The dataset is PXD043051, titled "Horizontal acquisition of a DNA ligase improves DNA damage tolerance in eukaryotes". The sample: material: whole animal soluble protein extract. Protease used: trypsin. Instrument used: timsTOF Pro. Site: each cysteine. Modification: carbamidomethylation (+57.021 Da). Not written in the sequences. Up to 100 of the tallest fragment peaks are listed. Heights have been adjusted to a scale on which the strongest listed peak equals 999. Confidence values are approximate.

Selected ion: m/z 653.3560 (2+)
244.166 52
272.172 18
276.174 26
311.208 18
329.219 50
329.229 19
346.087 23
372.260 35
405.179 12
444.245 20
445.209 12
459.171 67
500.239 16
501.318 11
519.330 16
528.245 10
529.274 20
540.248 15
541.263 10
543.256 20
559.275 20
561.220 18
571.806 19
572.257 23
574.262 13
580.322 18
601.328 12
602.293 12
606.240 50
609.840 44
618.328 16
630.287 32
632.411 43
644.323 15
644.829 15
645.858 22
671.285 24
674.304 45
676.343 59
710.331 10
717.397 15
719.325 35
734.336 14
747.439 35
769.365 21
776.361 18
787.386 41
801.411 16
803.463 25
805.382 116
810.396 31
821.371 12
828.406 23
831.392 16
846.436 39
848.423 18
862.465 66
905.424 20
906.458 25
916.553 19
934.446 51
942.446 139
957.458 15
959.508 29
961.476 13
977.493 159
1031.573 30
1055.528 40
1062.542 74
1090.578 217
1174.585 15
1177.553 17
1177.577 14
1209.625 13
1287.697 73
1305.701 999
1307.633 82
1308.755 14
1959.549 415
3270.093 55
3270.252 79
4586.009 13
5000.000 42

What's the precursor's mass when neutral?
That works out to 1304.697 Da: (m/z − 1.00728) × 2.

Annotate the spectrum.
244.166 y2 +PK, 372.260 y3 +K, 519.330 y4 +F, 632.411 y5 +L, 747.439 y6 +D, 862.465 y7 +D, 977.493 y8 +D, 1090.578 y9 +L, 609.840 y10^2 +K, 329.219 b3 +SKL, 444.245 b4 +D, 559.275 b5 +D, 674.304 b6 +D, 787.386 b7 +L, 934.446 b8 +F, 1062.542 b9 +K, 501.318 y4-H2O, 601.328 y10-NH3^2, 311.208 b3-H2O, 541.263 b5-H2O, 769.365 b7-H2O, 906.458 a8, 1305.701 parent, 346.087 internal DDD, 459.171 internal LDDD

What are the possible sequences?
SKLDDDLFKPK
Conf.: very strong, 99%
Alternative assignments: none

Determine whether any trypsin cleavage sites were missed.
Cleavage was missed after K2, for a total of 1.

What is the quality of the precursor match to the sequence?
Compared with the calculated m/z (653.3561), the error amounts to -0.1 ppm.